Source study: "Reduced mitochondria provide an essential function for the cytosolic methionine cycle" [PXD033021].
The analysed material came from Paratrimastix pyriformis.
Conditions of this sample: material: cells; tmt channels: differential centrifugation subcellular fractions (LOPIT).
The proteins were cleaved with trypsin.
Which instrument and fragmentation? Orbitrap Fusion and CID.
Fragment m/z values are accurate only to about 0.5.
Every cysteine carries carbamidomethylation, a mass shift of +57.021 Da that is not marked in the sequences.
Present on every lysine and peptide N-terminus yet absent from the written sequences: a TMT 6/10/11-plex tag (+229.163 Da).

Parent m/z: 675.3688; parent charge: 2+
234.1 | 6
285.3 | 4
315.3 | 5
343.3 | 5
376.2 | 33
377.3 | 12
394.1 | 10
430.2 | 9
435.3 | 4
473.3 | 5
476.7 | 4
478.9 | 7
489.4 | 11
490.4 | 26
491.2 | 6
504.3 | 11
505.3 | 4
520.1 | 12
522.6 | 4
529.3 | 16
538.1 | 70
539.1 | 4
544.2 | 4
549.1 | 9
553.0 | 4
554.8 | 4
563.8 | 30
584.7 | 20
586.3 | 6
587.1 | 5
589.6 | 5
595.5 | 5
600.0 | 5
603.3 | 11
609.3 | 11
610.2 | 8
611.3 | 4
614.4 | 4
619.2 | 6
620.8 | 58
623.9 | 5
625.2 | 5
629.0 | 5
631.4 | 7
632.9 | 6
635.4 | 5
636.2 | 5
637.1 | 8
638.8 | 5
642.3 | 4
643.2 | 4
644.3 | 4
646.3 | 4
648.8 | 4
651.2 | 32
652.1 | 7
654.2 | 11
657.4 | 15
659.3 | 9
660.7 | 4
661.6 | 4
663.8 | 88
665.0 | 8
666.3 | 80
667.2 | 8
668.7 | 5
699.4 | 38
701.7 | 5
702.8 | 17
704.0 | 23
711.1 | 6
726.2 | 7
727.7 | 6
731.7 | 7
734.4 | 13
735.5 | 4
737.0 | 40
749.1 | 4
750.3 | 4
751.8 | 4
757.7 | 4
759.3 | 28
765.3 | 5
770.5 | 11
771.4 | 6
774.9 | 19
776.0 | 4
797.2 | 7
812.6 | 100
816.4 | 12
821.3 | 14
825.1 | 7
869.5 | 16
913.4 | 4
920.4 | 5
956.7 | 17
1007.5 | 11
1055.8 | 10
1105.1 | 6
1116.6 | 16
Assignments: 812.6 = b(6), 666.3 = precursor-H2O++, 538.1 = y(5), 699.4 = b(5), 651.2 = y(6), 956.7 = b(8), 869.5 = b(7), 1116.6 = b(9), 529.3 = b(3), 821.3 = y(8), 520.1 = y(5)-H2O, 1007.5 = y(10), 394.1 = y(3), 430.2 = b(2), 652.1 = y(6) 13C, 234.1 = y(2), 586.3 = b(4), 343.3 = b(1), 920.4 = y(9), 315.3 = a(1), 539.1 = y(5) 13C
Top candidate: LSVGLIGSCTN
Posterior probability: 99%
Also possible: nothing close
Modified residues: only the fixed ones
Monoisotopic mass: 1348.7223 Da
Explained intensity: 37%
Order taken from the database: T10-N11